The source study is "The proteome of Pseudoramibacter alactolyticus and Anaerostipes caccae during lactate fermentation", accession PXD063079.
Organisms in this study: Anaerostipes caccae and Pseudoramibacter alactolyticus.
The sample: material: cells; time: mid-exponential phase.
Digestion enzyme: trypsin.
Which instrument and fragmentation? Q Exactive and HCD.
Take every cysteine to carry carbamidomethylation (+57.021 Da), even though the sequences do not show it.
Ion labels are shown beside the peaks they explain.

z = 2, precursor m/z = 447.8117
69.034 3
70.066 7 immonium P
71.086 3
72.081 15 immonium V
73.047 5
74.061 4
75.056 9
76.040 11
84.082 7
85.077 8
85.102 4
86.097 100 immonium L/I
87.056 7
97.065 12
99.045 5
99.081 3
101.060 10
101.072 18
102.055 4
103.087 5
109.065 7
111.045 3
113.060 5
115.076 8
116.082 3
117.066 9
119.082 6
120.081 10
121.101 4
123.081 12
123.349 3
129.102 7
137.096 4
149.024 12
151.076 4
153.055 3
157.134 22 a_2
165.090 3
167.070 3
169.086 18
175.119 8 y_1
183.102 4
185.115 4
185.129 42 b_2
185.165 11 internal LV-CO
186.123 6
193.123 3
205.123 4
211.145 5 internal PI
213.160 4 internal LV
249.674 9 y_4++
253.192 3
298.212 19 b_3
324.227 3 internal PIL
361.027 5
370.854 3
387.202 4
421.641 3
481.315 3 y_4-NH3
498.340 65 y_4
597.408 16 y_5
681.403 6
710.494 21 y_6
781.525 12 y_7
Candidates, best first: {"LALVPILR": "low", "LAIVPILR": "low"}
I/L variants: identical fragment masses.